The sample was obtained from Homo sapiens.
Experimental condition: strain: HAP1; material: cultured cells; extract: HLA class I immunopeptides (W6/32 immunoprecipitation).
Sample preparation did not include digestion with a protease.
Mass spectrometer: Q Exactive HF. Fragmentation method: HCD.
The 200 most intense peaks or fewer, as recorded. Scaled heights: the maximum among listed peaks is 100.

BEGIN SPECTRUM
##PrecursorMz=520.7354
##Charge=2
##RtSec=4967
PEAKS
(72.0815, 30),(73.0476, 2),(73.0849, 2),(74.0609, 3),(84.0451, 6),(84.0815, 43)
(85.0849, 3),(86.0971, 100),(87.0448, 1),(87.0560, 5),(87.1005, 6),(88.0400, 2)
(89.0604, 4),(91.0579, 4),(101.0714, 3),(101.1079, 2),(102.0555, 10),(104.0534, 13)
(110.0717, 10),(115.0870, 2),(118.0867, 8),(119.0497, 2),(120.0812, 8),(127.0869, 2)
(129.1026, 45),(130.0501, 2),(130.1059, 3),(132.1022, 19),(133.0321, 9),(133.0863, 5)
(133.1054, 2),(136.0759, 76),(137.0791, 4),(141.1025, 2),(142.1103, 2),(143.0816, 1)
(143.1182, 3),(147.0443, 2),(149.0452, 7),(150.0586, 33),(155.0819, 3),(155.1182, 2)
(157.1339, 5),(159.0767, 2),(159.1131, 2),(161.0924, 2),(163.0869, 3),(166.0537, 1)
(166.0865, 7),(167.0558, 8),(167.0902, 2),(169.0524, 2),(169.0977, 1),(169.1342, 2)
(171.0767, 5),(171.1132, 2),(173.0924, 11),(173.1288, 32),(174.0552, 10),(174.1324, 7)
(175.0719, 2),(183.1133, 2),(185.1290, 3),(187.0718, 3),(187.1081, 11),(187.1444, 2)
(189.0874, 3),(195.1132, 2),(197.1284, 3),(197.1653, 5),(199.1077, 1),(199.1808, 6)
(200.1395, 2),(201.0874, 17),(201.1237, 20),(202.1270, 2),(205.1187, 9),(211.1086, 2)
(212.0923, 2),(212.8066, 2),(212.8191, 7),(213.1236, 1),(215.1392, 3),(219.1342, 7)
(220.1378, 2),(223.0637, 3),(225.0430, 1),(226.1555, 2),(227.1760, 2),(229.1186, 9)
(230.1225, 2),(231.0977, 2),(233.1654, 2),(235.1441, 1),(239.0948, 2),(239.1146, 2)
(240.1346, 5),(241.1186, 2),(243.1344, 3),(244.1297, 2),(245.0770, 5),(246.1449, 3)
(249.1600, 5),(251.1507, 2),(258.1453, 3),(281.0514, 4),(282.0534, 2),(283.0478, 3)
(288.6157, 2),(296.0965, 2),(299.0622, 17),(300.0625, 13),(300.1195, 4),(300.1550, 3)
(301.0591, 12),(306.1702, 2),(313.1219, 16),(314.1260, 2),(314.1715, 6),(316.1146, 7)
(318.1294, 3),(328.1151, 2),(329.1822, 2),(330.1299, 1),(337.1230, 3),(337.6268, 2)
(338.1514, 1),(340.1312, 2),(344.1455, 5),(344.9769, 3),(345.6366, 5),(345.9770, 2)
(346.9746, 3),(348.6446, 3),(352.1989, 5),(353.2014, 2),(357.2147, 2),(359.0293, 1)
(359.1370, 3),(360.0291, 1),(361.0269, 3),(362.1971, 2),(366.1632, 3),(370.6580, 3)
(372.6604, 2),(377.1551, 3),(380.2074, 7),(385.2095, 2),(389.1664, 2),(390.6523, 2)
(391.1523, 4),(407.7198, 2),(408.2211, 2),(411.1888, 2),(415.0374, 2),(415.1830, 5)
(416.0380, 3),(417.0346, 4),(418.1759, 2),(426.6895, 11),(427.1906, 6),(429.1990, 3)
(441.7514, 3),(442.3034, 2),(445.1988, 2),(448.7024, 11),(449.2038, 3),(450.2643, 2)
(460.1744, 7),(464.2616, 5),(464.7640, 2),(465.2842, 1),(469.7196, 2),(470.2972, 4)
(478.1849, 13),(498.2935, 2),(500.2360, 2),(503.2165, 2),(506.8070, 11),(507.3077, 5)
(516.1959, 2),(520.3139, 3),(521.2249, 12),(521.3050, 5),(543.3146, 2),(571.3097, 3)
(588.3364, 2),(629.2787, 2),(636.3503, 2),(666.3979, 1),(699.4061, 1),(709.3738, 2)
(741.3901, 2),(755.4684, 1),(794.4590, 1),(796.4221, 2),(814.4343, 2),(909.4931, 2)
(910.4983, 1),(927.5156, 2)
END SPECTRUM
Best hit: AEIADEVYM
Est. probability: 40%
Alternative assignments: LDAELDAYM [20%]
More than one sequence is compatible with the scan.
Measured neutral mass: 1039.456 Da
Ion assignments (top candidate):
86.0971 → imm(L/I)
136.0759 → imm(Y)
150.0586 → y1
72.0815 → imm(V)
201.0874 → b2
313.1219 → y2
104.0534 → imm(M)
173.0924 → a2
102.0555 → imm(E)
316.1146 → ADE internal
84.0451 → imm(E-H2O)
314.1715 → b3
87.1005 → imm(L/I) 13C
415.1830 → ADEV internal
344.1455 → DEV internal
137.0791 → imm(Y) 13C
300.1550 → IAD internal
429.1990 → EIAD internal
88.0400 → imm(D)
385.2095 → b4
629.2787 → b6
357.2147 → a4
73.0849 → imm(V) 13C
314.1260 → y2 13C
500.2360 → b5